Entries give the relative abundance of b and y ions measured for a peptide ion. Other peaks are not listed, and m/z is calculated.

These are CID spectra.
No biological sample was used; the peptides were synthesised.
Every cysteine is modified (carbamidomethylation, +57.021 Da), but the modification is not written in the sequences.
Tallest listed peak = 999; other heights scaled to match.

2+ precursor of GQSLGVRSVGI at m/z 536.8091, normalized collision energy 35
186.087 215 b2+
189.123 331 y2+
273.119 155 b3+
288.192 55 y3+
315.700 1 y6++
344.211 8 y7++
375.224 77 y4+
386.203 136 b4+
393.217 6 b8++
400.753 11 y8++
442.751 363 b9++
443.225 363 b5+
444.269 155 y9++
471.262 225 b10++
508.298 51 y10++
531.325 522 y5+
542.293 7 b6+
630.393 227 y6+
687.415 999 y7+
698.394 206 b7+
785.426 117 b8+
800.499 323 y8+
884.495 975 b9+
887.531 752 y9+
941.516 82 b10+

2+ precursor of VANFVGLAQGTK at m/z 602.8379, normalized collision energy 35
171.113 4 b2+
309.184 1 y6++
337.695 1 y7++
387.229 46 y8++
432.224 210 b4+
460.764 30 y9++
504.278 229 y5+
531.293 344 b5+
588.314 15 b6+
617.362 116 y6+
674.383 999 y7+
701.398 35 b7+
772.435 50 b8+
773.452 570 y8+
900.494 83 b9+
920.520 133 y9+
957.515 20 b10+
1034.563 127 y10+
1058.563 56 b11+
1105.600 17 y11+

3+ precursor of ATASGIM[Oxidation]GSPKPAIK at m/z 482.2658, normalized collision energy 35
147.113 1 y1+
166.121 1 y3++
173.092 78 b2+
244.129 3 b3+
260.197 1 y2+
327.221 2 y6++
331.161 20 b4+
331.234 20 y3+
370.737 5 y7++
388.183 4 b5+
399.248 3 y8++
428.287 2 y4+
472.765 14 y9++
501.267 1 b6+
509.255 1 b11++
529.307 27 y10++
557.782 128 b12++
557.818 128 y11++
593.300 2 b13++
601.334 284 y12++
636.853 999 y13++
648.302 2 b7+
649.842 1 b14++
653.434 4 y6+
687.376 32 y14++
705.324 1 b8+
792.356 1 b9+
797.488 1 y8+
944.523 1 y9+
1114.629 1 y11+

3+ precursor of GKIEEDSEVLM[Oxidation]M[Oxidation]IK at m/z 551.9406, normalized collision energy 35
186.124 46 b2+
204.120 8 y3++
260.197 32 y2+
277.637 41 y4++
279.150 5 b5++
299.208 24 b3+
334.180 199 y5++
336.664 7 b6++
380.180 30 b7++
383.714 367 y6++
407.232 139 y3+
428.250 109 b4+
444.701 205 b8++
448.235 39 y7++
491.751 122 y8++
494.235 511 b9++
554.268 6 y4+
613.786 38 y10++
624.295 75 b11++
667.352 999 y5+
672.320 98 b6+
697.813 180 b12++
754.355 474 b13++
759.352 55 b7+
766.420 281 y6+
888.395 446 b8+
895.463 8 y7+
982.495 1 y8+
987.463 161 b9+
1100.547 9 b10+
1247.582 2 b11+

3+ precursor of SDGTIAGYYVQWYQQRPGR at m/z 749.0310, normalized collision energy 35
232.140 3 y2+
243.151 18 y4++
260.088 53 b3+
307.180 20 y5++
329.193 22 y3+
361.135 171 b4+
371.209 43 y6++
452.741 137 y7++
474.219 332 b5+
485.294 31 y4+
545.257 329 b6+
602.278 112 b7+
609.810 124 y9++
613.353 87 y5+
659.344 123 y10++
740.876 999 y11++
741.411 999 y6+
765.341 44 b8+
822.408 539 y12++
904.475 49 y7+
958.950 94 b16++
1007.476 42 b17++
1027.473 81 b10+
1035.987 48 b18++
1079.527 34 y18++
1090.554 8 y8+
1155.532 34 b11+
1218.613 6 y9+
1317.681 4 y10+
1341.611 14 b12+
1504.674 4 b13+

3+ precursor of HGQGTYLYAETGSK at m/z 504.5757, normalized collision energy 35
147.113 1 y1+
162.077 1 b3++
195.088 3 b2+
234.145 4 y2+
241.111 15 b5++
261.132 7 y5++
291.166 46 y3+
296.650 45 y6++
322.643 138 b6++
378.182 429 y7++
379.185 697 b7++
380.168 238 b4+
392.214 91 y4+
434.724 163 y8++
460.717 953 b8++
481.215 121 b5+
496.235 215 b9++
516.256 43 y9++
521.257 252 y5+
560.757 74 b10++
566.780 7 y10++
592.294 599 y6+
595.290 16 y11++
611.280 199 b11++
639.791 13 b12++
644.279 999 b6+
659.320 3 y12++
683.307 119 b13++
687.830 3 y13++
755.357 805 y7+
757.363 810 b7+
868.441 66 y8+
920.426 101 b8+
991.463 16 b9+
1031.504 10 y9+
1120.506 4 b10+

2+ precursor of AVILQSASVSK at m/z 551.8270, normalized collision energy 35
171.113 121 b2+
234.145 153 y2+
246.145 2 y5++
284.197 427 b3+
333.213 101 y3+
353.690 21 y7++
397.281 377 b4+
410.232 48 y8++
420.245 435 y4+
466.774 999 y9++
491.282 208 y5+
516.308 26 y10++
525.340 314 b5+
578.314 636 y6+
612.372 139 b6+
683.409 234 b7+
706.373 916 y7+
770.441 80 b8+
819.457 843 y8+
869.509 108 b9+
932.541 713 y9+
956.541 102 b10+

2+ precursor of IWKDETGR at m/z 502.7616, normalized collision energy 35
175.119 24 y1+
232.140 11 y2+
272.150 208 b4++
289.132 1 y5++
300.171 274 b2+
333.188 82 y3+
353.180 239 y6++
387.195 9 b6++
428.266 27 b3+
446.220 619 y7++
462.231 140 y4+
543.293 70 b4+
577.258 517 y5+
672.335 43 b5+
705.353 999 y6+
773.383 9 b6+
830.404 20 b7+
891.432 87 y7+

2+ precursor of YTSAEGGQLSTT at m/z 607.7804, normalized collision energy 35
221.113 97 y2+
265.118 48 b2+
308.145 182 y3+
352.150 25 b3+
421.229 381 y4+
423.187 123 b4+
549.288 248 y5+
552.230 891 b5+
663.331 914 y7+
666.273 79 b7+
792.373 296 y8+
794.332 650 b8+
863.411 78 y9+
907.416 999 b9+
950.443 39 y10+
994.448 374 b10+
1051.490 5 y11+
1095.495 285 b11+

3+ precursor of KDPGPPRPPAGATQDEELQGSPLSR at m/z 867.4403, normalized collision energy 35
244.129 3 b2+
262.151 3 y2+
280.164 2 y5++
341.182 3 b3+
374.709 1 b7++
375.235 3 y3+
398.203 7 b4+
423.235 3 b8++
429.246 2 y8++
472.288 41 y4+
495.256 5 b5+
507.280 3 b10++
535.791 4 b11++
558.288 3 y10++
559.320 17 y5+
571.309 1 b12++
592.309 3 b6+
615.802 1 y11++
616.341 95 y6+
621.833 39 b13++
679.831 13 y12++
685.862 7 b14++
730.355 8 y13++
743.376 54 b15++
744.400 72 y7+
748.410 10 b7+
765.873 11 y14++
794.384 14 y15++
807.897 52 b16++
845.463 78 b8+
857.484 63 y8+
872.418 5 b17++
878.429 1 y17++
926.955 23 y18++
928.961 43 b18++
942.516 1 b9+
986.527 28 y9+
992.990 26 b19++
1005.006 3 y19++
1013.553 5 b10+
1021.500 12 b20++
1053.532 11 y20++
1065.016 31 b21++
1070.574 2 b11+
1102.059 54 y21++
1113.543 2 b22++
1115.569 57 y10+
1130.569 25 y22++
1141.611 2 b12+
1170.085 45 b23++
1179.096 999 y23++
1213.601 8 b24++
1230.596 16 y11+
1236.609 44 y24++
1242.659 24 b13+
1358.655 8 y12+
1370.718 1 b14+
1459.702 2 y13+
1614.787 3 b16+
1743.830 1 b17+
1856.914 1 b18+

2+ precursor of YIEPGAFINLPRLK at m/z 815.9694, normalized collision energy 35
260.197 9 y2+
277.155 36 b2+
406.197 46 b3+
416.298 20 y3+
427.285 25 y7++
500.819 15 y8++
503.250 14 b4+
513.351 222 y4+
536.337 35 y9++
560.271 16 b5+
564.848 25 y10++
613.374 999 y11++
626.435 87 y5+
631.309 59 b6+
677.896 196 y12++
686.375 36 b12++
734.438 52 y13++
740.478 214 y6+
742.917 77 b13++
778.377 96 b7+
853.562 105 y7+
891.461 40 b8+
1000.630 124 y8+
1005.504 34 b9+
1071.667 25 y9+
1118.588 99 b10+
1128.689 30 y10+
1215.641 6 b11+
1225.742 312 y11+
1354.784 34 y12+
1371.742 12 b12+
1467.868 2 y13+
1484.826 19 b13+

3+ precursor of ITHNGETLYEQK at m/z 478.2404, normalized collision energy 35
138.089 1 y2++
147.113 8 y1+
176.603 1 b3++
202.611 1 y3++
215.139 56 b2+
233.624 1 b4++
262.135 2 b5++
275.171 81 y2+
340.684 2 y5++
352.198 13 b3+
404.214 118 y3+
433.722 6 b8++
455.729 4 y7++
484.240 9 y8++
515.254 41 b9++
523.262 20 b5+
541.262 9 y9++
567.277 999 y4+
579.775 39 b10++
643.804 32 b11++
652.305 209 b6+
660.315 64 y11++
680.361 181 y5+
753.353 250 b7+
781.409 115 y6+
866.437 71 b8+
910.452 2 y7+
967.473 1 y8+
1029.500 5 b9+
1081.516 1 y9+
1158.543 1 b10+

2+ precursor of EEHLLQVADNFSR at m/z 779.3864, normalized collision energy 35
259.092 2 b2+
262.151 26 y2+
355.167 5 y6++
396.151 213 b3+
404.701 2 y7++
409.219 57 y3+
509.235 301 b4+
518.259 13 b9++
523.262 413 y4+
525.272 8 y9++
575.280 8 b10++
622.320 461 b5+
638.289 328 y5+
650.344 730 y11++
692.331 25 b12++
709.326 743 y6+
714.865 147 y12++
750.378 311 b6+
808.395 620 y7+
849.446 391 b7+
920.484 232 b8+
936.453 951 y8+
1035.510 220 b9+
1049.537 999 y9+
1149.553 58 b10+
1162.621 388 y10+
1296.622 80 b11+
1299.680 22 y11+
1383.654 43 b12+
1428.723 1 y12+